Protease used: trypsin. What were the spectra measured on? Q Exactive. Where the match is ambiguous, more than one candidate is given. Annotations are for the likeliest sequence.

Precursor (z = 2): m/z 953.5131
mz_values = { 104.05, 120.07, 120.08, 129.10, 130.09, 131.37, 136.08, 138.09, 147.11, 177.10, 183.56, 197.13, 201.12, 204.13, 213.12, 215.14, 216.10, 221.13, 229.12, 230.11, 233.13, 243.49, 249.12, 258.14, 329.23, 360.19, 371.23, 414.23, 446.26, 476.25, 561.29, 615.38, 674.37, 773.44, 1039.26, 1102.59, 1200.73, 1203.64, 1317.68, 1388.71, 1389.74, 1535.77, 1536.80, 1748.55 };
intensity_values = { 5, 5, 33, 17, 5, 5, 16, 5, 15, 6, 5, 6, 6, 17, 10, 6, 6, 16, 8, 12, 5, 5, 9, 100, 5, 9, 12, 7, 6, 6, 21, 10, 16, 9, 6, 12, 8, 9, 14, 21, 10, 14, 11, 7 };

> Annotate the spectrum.
120.08 -> F immonium; 129.10 -> y1-H2O; 130.09 -> y1-NH3; 147.11 -> y1; 201.12 -> int. ID-CO; 204.13 -> y2; 229.12 -> int. ID; 258.14 -> b3; 371.23 -> b4; 446.26 -> y4; 561.29 -> y5; 674.37 -> y6; 773.44 -> y7; 1102.59 -> y10; 1203.64 -> y11; 1317.68 -> y12; 1388.71 -> y13

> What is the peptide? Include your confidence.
{"SGLLFANTSELVIDLEGK": "99%"}

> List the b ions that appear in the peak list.
b3 and b4.

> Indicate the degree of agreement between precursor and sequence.
Calculated m/z 953.5120 implies an error of +1.1 ppm.

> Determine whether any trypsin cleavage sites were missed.
It has none.